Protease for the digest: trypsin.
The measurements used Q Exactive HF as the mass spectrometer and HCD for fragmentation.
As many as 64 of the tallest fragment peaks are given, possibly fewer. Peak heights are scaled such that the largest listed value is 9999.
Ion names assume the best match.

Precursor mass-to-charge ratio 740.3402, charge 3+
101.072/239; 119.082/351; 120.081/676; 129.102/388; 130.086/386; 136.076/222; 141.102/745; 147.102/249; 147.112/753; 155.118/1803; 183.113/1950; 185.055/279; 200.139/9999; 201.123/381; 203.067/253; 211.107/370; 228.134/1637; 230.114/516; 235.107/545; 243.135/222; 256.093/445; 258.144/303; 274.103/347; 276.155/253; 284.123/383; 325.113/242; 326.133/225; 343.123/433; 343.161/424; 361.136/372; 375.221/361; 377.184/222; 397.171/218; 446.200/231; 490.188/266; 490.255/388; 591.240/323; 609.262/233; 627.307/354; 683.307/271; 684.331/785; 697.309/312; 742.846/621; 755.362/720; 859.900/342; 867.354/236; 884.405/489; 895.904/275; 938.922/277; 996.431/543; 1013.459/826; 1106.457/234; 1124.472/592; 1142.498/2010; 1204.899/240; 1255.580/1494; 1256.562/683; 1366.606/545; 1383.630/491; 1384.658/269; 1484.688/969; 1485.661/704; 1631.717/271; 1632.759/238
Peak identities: y1 +K (147.112); y2 +E (276.155); y3 +V (375.221); y4 +D (490.255); y5 +H (627.307); y6 +G (684.331); y7 +A (755.362); y8 +E (884.405); y9 +E (1013.459); y10 +E (1142.498); y11 +I (1255.580); y12 +Q (1383.630); y13 +T (1484.688); y13++ (742.846); y15++ +SF (859.900); y17++ +SA (938.922); y18++ +D (996.431); b2 +NI (228.134); b3 +D (343.161); y1-H2O (129.102); y1-NH3 (130.086); y2-H2O (258.144); y10-H2O (1124.472); y12-NH3 (1366.606); y12-H2O++ (683.307); b2-NH3 (211.107); b3-NH3 (326.133); a2 (200.139); int(DS-H2O) (185.055); int(DS) (203.067); int(TQ) (230.114); int(SF) (235.107); int(IE) (243.135); int(DSA-H2O) (256.093); int(DSA) (274.103); int(DSAS) (361.136); int(FTQ) (377.184); Q immonium (101.072); F immonium (120.081)
Candidates:
1. NIDSASFTQIEEEAGHDVEK (confidence 0.99)
Monoisotopic mass: 2218.0026 Da
Precursor mass error: -1.7 ppm
Bonds covered: 16 of 19
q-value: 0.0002
Stretches of unproven order: N1-I2, S4-A5, S6-F7